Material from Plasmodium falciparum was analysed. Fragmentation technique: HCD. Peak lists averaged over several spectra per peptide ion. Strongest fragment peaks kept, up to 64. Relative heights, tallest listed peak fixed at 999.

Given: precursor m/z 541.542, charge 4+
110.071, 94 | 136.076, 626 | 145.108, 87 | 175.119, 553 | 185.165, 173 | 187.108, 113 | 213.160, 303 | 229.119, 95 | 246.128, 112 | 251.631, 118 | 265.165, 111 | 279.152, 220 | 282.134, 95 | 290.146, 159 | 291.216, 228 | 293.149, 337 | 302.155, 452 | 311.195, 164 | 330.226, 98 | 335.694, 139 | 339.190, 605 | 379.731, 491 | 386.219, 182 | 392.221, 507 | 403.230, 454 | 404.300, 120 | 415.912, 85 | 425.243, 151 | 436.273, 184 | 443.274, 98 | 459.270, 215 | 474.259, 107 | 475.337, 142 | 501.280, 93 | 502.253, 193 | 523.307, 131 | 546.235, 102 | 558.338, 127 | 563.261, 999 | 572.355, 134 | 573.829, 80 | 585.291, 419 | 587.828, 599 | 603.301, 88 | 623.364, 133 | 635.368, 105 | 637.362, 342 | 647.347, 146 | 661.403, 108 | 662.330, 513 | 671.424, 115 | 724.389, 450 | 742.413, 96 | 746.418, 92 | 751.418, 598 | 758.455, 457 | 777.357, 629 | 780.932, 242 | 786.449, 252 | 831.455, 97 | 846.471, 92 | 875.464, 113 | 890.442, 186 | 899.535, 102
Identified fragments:
175.119 → y1 +R
290.146 → y2 +D
403.230 → y3 +L
563.261 → y4 +C[+57.0215]
282.134 → y4²⁺
662.330 → y5 +V
777.357 → y6 +D
890.442 → y7 +I
724.389 → y11²⁺
780.932 → y12²⁺ +I
831.455 → y13²⁺ +T
339.190 → b2 +[+144.1021]-GH
502.253 → b3 +Y
251.631 → b3²⁺
603.301 → b4 +T
302.155 → b4²⁺
523.307 → b7²⁺ +IGK[+144.1021]
587.828 → b8²⁺ +E
392.221 → b8³⁺
637.362 → b9²⁺ +V
425.243 → b9³⁺
751.418 → b11²⁺ +ID
501.280 → b11³⁺
546.235 → y4-NH3
585.291 → b4-H2O
293.149 → b4-H2O²⁺
742.413 → b11-H2O²⁺
311.195 → a2
474.259 → a3
185.165 → int. VI-CO
213.160 → int. VI
229.119 → int. EV
330.226 → int. GK[+144.1021]
459.270 → int. GK[+144.1021]E
558.338 → int. GK[+144.1021]EV
572.355 → int. IGK[+144.1021]E
110.071 → imm H
136.076 → imm Y
145.108 → whole tag
Putative IDs:
#1 [+144.1021]-GHYTIGK[+144.1021]EVIDVC[+57.0215]LDR: very strong, 99%
Mods: an iTRAQ 4-plex tag on the N-terminus, an iTRAQ 4-plex tag on K7 and carbamidomethylation on C13
Chemical formula: C89[13C]6H155N25[15N]2O28S
Theoretical neutral mass: 2162.1398 Da
Matched intensity: 74%
Bond coverage: 13 of 15